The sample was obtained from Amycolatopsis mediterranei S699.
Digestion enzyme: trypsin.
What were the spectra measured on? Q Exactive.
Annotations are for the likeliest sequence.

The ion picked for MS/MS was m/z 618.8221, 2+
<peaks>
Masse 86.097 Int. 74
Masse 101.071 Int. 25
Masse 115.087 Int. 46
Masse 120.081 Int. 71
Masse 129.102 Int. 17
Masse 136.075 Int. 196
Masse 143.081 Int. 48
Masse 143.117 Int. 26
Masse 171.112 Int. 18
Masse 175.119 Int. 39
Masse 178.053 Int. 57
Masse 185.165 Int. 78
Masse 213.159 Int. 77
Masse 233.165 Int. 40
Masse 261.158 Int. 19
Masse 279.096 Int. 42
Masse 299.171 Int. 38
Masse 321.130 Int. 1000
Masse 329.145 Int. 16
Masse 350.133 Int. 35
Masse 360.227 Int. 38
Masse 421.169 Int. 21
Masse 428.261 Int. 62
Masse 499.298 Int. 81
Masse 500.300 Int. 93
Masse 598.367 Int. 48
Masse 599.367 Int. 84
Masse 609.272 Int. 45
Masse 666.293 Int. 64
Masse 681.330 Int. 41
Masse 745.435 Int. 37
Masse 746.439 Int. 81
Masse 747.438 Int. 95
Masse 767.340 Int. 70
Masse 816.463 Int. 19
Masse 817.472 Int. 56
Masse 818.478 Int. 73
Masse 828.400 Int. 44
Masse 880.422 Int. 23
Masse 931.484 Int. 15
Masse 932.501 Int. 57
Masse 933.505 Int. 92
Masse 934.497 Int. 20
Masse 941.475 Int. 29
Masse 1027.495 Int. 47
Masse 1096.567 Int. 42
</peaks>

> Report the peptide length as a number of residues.
The peptide is 12 residues long.

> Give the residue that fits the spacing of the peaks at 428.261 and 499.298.
Gap of 71.037 observed, consistent with residue mass 71.037 for alanine (A).

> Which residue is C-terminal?
Arginine (R).

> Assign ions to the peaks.
imm. Y 136.08 | y5+ 499.30 | imm. F 120.08 | y4+ 428.26 | y6+ 598.37 | b2+ 143.08 | a2+ 115.09 | y1+ 175.12 | y7+ 745.44 | int(AYD) 350.13 | b4+ 421.17 | y8+ 816.46

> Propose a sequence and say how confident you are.
AAYDAFVAGPVR - near certain

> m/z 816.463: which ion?
The ion y8+ accounts for m/z 816.463: the last 8 residues (AFVAGPVR), charge 1+.

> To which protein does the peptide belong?
Large ribosomal subunit protein uL4 (rplD, A0A9R0NR99), residues 198 to 209.